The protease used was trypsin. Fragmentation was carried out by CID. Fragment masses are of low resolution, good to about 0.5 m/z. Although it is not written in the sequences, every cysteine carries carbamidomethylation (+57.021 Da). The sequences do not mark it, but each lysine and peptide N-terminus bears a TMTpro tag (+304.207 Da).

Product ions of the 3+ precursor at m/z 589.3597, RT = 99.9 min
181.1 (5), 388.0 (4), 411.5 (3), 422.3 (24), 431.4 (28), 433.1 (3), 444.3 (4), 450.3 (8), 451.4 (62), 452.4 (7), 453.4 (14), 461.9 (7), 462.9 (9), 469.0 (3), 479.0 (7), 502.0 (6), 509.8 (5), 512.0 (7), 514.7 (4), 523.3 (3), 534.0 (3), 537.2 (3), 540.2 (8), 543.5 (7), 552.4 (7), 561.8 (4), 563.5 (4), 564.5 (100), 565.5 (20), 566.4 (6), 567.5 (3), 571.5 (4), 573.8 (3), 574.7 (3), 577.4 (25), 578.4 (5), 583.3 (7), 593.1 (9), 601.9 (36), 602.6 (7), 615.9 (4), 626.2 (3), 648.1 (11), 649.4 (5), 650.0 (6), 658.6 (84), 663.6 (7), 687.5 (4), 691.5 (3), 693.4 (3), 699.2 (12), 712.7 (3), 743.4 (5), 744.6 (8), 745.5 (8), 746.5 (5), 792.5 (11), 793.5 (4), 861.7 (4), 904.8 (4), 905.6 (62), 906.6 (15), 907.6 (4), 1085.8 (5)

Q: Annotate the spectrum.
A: y1 +K = 451.4 | y2 +L = 564.5 | y3 +V = 663.6 | y5 +PT = 861.7 | b5 = 792.5 | b6 +L = 905.6 | b6(2+) = 453.4 | b7(2+) +P = 502.0 | b8(2+) +T = 552.4 | b9(2+) +V = 601.9 | b10(2+) +L = 658.6 | y5-18(2+) = 422.3 | b9-18(2+) = 593.1 | y5(2+) or b2-18 = 431.4 | y1 M+1 = 452.4 | y2 M+1 = 565.5 | b5 M+1 = 793.5 | b6 M+1 = 906.6

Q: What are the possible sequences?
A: GSIDDLPTVLK, almost certain

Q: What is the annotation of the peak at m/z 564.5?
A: mz=564.5; ion=y2; description=the last 2 residues (LK), charge 1+

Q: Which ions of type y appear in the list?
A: y1, y2, y3 and y5.

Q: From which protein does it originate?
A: Unhealthy ribosome biogenesis protein 2 homolog (URB2, Q14146), residues 1413 to 1423.